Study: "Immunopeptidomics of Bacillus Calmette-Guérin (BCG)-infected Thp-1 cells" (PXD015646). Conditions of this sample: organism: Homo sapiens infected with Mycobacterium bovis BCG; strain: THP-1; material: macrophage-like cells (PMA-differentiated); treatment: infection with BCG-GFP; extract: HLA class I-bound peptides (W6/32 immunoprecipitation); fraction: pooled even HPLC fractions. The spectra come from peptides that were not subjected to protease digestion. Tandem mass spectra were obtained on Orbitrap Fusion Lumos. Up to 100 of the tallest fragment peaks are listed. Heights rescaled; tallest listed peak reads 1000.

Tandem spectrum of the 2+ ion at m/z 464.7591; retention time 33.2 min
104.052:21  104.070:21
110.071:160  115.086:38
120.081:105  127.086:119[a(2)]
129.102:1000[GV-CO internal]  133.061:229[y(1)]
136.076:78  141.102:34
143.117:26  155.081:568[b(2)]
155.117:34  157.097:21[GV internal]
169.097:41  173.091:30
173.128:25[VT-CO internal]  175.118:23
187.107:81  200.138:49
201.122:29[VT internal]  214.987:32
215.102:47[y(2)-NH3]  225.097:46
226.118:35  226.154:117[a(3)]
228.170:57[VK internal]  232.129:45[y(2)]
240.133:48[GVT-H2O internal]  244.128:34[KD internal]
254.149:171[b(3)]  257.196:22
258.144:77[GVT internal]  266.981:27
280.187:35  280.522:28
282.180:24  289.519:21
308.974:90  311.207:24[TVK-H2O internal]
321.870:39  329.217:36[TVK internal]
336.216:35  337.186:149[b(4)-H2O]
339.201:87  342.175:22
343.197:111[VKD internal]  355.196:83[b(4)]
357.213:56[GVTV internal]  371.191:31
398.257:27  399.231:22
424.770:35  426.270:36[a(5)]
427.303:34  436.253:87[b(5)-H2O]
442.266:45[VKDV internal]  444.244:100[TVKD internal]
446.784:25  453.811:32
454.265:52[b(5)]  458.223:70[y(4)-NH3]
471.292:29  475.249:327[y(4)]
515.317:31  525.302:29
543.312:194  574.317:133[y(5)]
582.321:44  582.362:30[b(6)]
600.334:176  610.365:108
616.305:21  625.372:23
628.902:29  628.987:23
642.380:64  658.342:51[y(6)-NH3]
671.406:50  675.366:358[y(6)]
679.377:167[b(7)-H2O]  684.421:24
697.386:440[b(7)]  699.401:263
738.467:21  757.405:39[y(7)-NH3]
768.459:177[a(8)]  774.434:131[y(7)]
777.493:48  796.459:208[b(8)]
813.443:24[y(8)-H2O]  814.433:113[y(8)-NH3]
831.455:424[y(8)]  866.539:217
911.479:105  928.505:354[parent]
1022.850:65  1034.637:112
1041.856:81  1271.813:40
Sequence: PGVTVKDVN - 99%
Modifications: none
Elemental formula: C40H69N11O14
Matched intensity: 66%
From protein: Small ribosomal subunit protein eS19 (RPS19, P39019)
Order taken from the database: none